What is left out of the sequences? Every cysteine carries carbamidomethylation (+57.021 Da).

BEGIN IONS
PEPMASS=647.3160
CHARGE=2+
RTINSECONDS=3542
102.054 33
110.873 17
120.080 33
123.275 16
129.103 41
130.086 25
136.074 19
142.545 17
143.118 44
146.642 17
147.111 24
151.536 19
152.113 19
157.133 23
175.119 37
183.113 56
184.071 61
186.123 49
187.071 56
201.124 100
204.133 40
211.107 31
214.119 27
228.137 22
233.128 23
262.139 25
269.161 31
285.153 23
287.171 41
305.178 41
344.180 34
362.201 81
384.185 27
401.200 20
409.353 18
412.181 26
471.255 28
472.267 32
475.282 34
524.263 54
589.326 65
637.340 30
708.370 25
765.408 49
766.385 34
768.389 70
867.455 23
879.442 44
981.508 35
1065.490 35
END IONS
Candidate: EVGENGAIYWR
Conf.: 99%
Modifications: none; Chemical formula: C58H84N16O18; Monoisotopic mass: 1292.6149 Da; Mass error: +1.9 ppm; Cleavages seen: 7 of 10; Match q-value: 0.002; Protein's organism: Streptococcus pneumoniae; Neutral mass: 1292.617 Da; Order not shown by the fragments: E1-V2, G3-E4, Y9-W10
Peak assignments: {"102.054": "a1", "136.074": "Imm-Y", "175.119": "y1", "201.124": "a2", "211.107": "b2-H2O", "524.263": "y3", "637.340": "y4", "708.370": "y5", "765.408": "y6", "879.442": "y7", "1065.490": "y9"}

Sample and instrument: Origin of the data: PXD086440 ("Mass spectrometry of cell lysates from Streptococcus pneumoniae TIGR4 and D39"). The study covers Streptococcus pneumoniae TIGR4 and Streptococcus pneumoniae D39. Experimental condition: strain: D39; genotype: wild type; material: cell lysate; extract: size-exclusion fractions 4-5, >10 kDa, SDS-PAGE band. The proteins were cleaved with trypsin. Acquired on Q Exactive HF.